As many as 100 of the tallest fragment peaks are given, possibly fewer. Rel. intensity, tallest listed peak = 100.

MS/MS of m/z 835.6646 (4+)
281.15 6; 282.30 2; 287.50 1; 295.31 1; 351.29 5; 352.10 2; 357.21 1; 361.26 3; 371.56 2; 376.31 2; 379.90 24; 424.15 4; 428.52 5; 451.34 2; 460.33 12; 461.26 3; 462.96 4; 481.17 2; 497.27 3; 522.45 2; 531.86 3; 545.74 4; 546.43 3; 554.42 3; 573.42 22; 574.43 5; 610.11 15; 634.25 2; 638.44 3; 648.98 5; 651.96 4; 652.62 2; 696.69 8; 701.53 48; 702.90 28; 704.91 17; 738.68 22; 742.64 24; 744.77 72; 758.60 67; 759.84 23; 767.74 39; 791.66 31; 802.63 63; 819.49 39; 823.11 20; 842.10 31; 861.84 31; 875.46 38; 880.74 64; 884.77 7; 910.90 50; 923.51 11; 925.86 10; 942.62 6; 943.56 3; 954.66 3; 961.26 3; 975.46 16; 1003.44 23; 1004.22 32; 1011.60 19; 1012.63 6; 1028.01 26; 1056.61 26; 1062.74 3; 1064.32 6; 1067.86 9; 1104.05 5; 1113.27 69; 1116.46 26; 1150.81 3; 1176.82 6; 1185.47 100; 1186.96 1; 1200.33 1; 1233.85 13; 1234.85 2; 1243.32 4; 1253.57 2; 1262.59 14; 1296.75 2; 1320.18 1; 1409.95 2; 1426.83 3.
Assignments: 379.90 -> b(5)²⁺, 460.33 -> b(2), 461.26 -> b(2)+i, 573.42 -> b(3), 574.43 -> b(3)+i, 651.96 -> y(9)²⁺, 696.69 -> b(11)²⁺, 701.53 -> b(4), 738.68 -> y(18)-H2O³⁺, 744.77 -> y(18)³⁺, 758.60 -> b(5), 767.74 -> y(19)-H3PO4³⁺, 861.84 -> b(14)²⁺ or y(21)³⁺, 880.74 -> y(22)³⁺, 910.90 -> y(14)²⁺, 923.51 -> y(23)³⁺, 942.62 -> b(7), 975.46 -> y(15)²⁺, 1003.44 -> y(16)²⁺, 1011.60 -> b(8)-H3PO4, 1012.63 -> b(8)-H3PO4+i, 1067.86 -> y(17)²⁺, 1116.46 -> y(18)²⁺, 1150.81 -> y(19)-H3PO4²⁺, 1262.59 -> b(22)-H3PO4²⁺
Peptide call: (+229.16)-MVIQGPSS(+79.97)PQGEAMVTDVLEDQK(+229.16)EGR 90%; else (+229.16)-MVIQGPS(+79.97)SPQGEAMVTDVLEDQK(+229.16)EGR 5%
Localization is not certain.
Calculated mass: 3338.6293 Da | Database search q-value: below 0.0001 | Neutral mass: 3338.629 Da

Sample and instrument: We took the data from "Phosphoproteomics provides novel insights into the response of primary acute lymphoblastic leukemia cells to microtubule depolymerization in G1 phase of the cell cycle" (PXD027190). Organism(s): Homo sapiens. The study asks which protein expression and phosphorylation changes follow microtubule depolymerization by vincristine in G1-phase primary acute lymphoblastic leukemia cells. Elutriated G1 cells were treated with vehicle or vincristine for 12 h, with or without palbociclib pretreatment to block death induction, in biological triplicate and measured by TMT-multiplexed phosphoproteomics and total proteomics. Protease used: trypsin. Source instrument: Orbitrap Fusion Lumos. Fragment tolerance: 0.5 m/z.